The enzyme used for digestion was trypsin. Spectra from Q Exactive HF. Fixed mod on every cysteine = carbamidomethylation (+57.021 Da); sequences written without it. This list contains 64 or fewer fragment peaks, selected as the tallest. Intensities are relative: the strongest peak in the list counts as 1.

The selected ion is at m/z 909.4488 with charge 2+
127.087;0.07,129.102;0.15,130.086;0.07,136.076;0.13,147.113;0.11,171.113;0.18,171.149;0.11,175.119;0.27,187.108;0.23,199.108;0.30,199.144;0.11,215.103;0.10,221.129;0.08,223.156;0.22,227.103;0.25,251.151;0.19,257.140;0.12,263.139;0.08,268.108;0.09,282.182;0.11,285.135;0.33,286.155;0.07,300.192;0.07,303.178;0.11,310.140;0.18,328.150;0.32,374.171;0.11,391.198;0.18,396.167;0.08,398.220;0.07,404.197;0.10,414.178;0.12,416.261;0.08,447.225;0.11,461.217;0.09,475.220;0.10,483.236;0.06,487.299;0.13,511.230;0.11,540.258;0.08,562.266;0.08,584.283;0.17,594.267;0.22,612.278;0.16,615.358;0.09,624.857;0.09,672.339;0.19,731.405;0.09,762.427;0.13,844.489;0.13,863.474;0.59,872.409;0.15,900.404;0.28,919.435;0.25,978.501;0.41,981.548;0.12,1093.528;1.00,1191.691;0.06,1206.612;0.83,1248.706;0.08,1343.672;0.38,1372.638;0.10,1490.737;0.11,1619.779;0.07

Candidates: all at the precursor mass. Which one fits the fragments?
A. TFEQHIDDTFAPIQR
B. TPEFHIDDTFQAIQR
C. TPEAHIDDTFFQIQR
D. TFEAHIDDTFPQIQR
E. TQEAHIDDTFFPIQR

B fits best.

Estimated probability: 99%
Fragment annotation: y9 = 1093.528; y10 = 1206.612; y7 = 863.474; y8 = 978.501; y11 = 1343.672; int(FH) = 285.135; b3 = 328.150; b2 = 199.108; y1 = 175.119; int(PE) = 227.103; b5-H2O = 594.267; int(HI-CO) = 223.156; y11²⁺ = 672.339; int(HI) = 251.151; a2 = 171.113; b3-H2O = 310.140; a5 = 584.283; b5 = 612.278; y4 = 487.299; y6 = 762.427; int(EFH) = 414.178; int(FH-CO) = 257.140; y12 = 1490.737; int(PEF) = 374.171; y2 = 303.178; int(PEFH) = 511.230; a4 = 447.225; b4 = 475.220; y5 = 615.358; y3 = 416.261; int(EFH-H2O) = 396.167; int(FHI) = 398.220; y2-NH3 = 286.155; y13 = 1619.779